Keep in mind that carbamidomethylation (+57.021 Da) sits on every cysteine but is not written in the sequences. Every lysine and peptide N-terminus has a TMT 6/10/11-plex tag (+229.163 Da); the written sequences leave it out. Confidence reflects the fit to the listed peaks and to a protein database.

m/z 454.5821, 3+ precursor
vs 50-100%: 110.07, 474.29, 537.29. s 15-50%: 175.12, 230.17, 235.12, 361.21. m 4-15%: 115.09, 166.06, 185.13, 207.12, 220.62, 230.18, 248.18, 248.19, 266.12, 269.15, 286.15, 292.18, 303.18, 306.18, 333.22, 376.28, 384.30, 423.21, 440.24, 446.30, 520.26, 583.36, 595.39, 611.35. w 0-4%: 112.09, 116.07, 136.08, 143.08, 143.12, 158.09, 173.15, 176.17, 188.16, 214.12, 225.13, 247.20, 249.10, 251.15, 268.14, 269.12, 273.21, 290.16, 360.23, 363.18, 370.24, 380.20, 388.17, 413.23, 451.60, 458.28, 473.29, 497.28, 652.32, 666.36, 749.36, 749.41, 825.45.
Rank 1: MLHVDPHQR 99%
Formula: C56[13C]4H97N18[15N]O15S
Matched intensity: 78%
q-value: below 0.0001
Precursor neutral mass: 1360.724 Da
Order taken from the database: none
Ion assignments: Imm-H 110.07; Imm-R-17 112.09; y1-17 158.09; y1 175.12; internal-PH-28 207.12; y3^2 220.62; intact tag 230.17; internal-PH 235.12; internal-LH 251.15; internal-HQ 266.12; y4^2 269.15; y2-17 286.15; y2 303.18; b3^2 306.18; a1 333.22; b1 361.21; internal-PHQ 363.18; b5^2 413.23; y3-17 423.21; y3 440.24; a2 446.30; b2 474.29; y4-17 520.26; y4 537.29; a3 583.36; b3 611.35; y5 652.32; b5 825.45

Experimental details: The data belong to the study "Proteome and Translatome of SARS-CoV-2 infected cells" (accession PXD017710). Organism(s): Homo sapiens. Sample details: run type: fraction series; material: cells; fraction: 4. Protein digestion was performed with trypsin. Instrument: Q Exactive HF, HCD.